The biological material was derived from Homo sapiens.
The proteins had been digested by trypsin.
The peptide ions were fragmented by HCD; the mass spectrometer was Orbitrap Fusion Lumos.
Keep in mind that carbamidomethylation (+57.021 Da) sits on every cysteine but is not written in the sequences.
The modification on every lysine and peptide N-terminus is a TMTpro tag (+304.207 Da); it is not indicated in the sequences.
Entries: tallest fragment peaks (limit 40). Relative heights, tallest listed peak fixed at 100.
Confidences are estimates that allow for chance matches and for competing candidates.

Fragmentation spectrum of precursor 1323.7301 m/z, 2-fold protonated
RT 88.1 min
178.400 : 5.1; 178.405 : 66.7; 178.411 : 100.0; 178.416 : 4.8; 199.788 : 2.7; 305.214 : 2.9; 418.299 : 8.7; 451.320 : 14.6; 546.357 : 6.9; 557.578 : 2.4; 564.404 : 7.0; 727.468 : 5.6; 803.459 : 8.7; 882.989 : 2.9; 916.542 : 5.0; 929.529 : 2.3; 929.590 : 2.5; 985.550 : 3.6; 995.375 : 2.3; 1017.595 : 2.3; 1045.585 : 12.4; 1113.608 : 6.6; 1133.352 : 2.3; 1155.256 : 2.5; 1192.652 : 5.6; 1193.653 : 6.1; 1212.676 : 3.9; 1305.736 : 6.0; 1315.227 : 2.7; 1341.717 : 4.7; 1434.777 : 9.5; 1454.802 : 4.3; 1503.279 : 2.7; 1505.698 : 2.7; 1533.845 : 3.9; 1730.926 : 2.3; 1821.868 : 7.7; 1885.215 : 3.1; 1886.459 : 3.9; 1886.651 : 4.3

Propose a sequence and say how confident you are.
LQQELEFLEVQEEYIK
Estimated confidence: almost certain, 99%

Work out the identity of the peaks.
intact tag = 305.21, b1 = 418.30, y1 = 451.32, b2 = 546.36, y2 = 564.40, y3 = 727.47, b4 = 803.46, b5 = 916.54, y5 = 985.55, a6 = 1017.60, b6 = 1045.59, y6 = 1113.61, b7 = 1192.65, b7 M+1 = 1193.65, y7 = 1212.68, b8 = 1305.74, p-NH3++ = 1315.23, y8 = 1341.72, b9 = 1434.78, y9 = 1454.80, b10 = 1533.85, y11 = 1730.93

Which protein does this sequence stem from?
26S proteasome regulatory subunit 6B (PSMC4, P43686), residues 47 to 62.

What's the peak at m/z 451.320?
The peak at m/z 451.320 belongs to y1, i.e. the last residue (K), charge 1+.